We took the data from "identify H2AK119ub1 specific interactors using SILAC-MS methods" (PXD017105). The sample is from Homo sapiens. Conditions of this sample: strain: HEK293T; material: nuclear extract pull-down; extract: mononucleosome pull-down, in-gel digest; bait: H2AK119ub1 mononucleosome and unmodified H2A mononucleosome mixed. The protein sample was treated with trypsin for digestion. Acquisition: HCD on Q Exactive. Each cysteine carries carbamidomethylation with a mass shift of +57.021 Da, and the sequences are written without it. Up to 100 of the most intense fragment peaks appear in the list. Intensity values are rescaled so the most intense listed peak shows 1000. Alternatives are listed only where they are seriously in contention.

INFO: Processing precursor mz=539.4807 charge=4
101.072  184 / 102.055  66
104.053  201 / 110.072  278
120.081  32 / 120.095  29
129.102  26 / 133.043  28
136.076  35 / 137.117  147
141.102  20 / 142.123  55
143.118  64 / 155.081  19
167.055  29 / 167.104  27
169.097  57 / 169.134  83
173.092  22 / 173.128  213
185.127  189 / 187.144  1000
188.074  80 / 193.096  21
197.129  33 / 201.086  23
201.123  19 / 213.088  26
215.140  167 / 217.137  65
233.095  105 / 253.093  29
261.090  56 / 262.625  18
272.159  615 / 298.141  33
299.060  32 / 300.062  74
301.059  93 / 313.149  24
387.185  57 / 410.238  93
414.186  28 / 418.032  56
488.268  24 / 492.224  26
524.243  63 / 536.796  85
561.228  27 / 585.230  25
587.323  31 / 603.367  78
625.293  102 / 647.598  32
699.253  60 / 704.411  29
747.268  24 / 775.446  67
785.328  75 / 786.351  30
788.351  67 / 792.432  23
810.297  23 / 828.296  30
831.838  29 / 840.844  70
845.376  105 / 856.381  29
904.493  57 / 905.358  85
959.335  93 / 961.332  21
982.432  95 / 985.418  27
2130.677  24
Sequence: TLMECCR[+10.0083]PDHGYTHDSR[+10.0083], 99%
Formula: C73[13C]12H131N21[15N]8O30S3; Calculated monoisotopic mass: 2153.8944 Da; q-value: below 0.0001; Organism: Homo sapiens; Residues the ladder does not order: T1-L2, C5-D9
Ions assigned: 102.06 is imm. E; 104.05 is imm. M; 110.07 is imm. H; 133.04 is imm. C(cam); 136.08 is imm. Y; 185.13 is y1; 187.14 is a2; 197.13 is b2-H2O; 213.09 is int PD; 215.14 is b2; 233.10 is int ME-CO; 253.09 is int DH; 261.09 is int ME; 262.63 is y4++; 272.16 is y2; 313.15 is y5++; 387.19 is y3; 414.19 is y7-H2O++; 524.24 is y4; 625.29 is y5; 647.60 is y15+++; 788.35 is y6; 831.84 is y13-H2O++; 840.84 is y13++; 845.38 is y7; 905.36 is y14++; 982.43 is y8